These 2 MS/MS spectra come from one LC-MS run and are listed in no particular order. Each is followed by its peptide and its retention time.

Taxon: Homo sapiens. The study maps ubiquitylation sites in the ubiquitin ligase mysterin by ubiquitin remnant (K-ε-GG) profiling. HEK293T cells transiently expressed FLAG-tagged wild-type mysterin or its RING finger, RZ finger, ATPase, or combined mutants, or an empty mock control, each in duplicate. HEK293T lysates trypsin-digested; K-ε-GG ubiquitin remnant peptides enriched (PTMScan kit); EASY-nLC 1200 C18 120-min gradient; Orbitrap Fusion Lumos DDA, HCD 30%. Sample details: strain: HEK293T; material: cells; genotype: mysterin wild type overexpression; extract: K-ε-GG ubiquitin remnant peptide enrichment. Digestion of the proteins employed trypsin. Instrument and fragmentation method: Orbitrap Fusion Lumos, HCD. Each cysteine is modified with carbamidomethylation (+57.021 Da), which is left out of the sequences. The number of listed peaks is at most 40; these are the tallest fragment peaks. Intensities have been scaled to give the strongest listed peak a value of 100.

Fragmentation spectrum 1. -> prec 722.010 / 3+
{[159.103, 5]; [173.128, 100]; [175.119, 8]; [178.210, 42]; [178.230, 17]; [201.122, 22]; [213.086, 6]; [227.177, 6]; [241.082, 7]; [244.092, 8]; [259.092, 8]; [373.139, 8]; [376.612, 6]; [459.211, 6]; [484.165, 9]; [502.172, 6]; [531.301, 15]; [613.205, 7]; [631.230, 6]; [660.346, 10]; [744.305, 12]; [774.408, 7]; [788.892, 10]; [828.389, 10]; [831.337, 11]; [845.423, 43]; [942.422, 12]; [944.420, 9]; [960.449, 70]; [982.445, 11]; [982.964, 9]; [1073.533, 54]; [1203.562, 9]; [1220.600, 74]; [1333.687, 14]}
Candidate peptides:
1) TVEEEDQIFLDGQENK(gg)R - very high
What each peak is:
173.128 a(2)
1220.600 y(9)
960.449 y(7)
1073.533 y(8)
845.423 y(6)
201.122 b(2)
531.301 y(3)
1333.687 y(10)
982.445 y(15) 2+
831.337 b(7)
660.346 y(4)
788.892 y(12) 2+
828.389 y(6)-NH3
944.420 b(8)
1203.562 y(9)-NH3
259.092 internal EE
244.092 internal DQ
373.139 internal EDQ
175.119 y(1)
241.082 internal EE-H2O
459.211 b(4)
Recorded at 60.4 min

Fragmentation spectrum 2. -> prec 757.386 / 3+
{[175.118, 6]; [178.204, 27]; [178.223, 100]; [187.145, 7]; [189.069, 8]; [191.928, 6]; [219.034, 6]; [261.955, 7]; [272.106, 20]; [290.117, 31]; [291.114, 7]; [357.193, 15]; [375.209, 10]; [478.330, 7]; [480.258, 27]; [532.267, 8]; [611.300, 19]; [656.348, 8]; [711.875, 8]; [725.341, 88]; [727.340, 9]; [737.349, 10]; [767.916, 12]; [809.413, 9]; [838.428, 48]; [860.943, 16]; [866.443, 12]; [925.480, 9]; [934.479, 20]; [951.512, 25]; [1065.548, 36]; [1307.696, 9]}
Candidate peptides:
1) MGTLFGELNK(gg)NLINMGFTR - very high
What each peak is:
725.341 y(6)
838.428 y(7)
1065.548 y(9)
290.117 b(3)
480.258 y(4)
951.512 y(8)
934.479 y(15) 2+
272.106 b(3)-H2O
611.300 y(5)
860.943 y(14) 2+
767.916 y(12) 2+
925.480 y(15)-H2O 2+
1307.696 y(10)
189.069 b(2)
532.267 b(5)-H2O
175.118 y(1)
Recorded at 94.1 min